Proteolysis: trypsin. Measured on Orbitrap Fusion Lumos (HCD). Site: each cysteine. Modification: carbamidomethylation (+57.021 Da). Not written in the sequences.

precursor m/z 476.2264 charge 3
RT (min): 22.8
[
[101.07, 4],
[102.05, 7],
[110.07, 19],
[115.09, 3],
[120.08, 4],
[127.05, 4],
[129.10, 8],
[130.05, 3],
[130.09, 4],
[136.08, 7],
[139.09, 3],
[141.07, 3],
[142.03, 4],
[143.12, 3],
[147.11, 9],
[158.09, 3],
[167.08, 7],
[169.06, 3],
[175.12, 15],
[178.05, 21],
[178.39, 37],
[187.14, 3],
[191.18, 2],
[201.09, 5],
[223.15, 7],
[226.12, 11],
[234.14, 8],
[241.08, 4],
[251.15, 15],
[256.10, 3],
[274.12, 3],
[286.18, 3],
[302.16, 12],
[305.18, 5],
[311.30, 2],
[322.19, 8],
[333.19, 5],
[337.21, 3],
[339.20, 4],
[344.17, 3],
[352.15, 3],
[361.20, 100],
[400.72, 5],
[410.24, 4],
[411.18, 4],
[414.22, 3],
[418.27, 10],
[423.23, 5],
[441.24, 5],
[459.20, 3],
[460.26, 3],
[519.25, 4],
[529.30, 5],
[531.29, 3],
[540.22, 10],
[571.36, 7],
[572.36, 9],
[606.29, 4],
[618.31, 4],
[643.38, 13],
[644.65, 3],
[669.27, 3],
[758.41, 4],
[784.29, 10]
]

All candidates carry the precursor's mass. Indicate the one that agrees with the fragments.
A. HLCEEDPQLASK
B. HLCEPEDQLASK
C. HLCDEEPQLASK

Select A (HLCEEDPQLASK). How many b and y ions match? 12 for A, 7 for B and 9 for C.

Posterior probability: 99%
Fragment annotation:
| m/z | ion |
|---|---|
| 101.07 | immonium Q |
| 102.05 | immonium E |
| 110.07 | immonium H |
| 129.10 | y1-18 |
| 130.09 | y1-17 |
| 147.11 | y1 |
| 223.15 | a2 |
| 234.14 | y2 |
| 251.15 | b2 |
| 305.18 | y3 |
| 322.19 | y6(2+) |
| 339.20 | int(PQL) |
| 410.24 | int(PQLA) |
| 411.18 | b3 |
| 418.27 | y4 |
| 529.30 | y5-17 |
| 540.22 | b4 |
| 643.38 | y6 |
| 669.27 | b5 |
| 758.41 | y7 |
| 784.29 | b6 |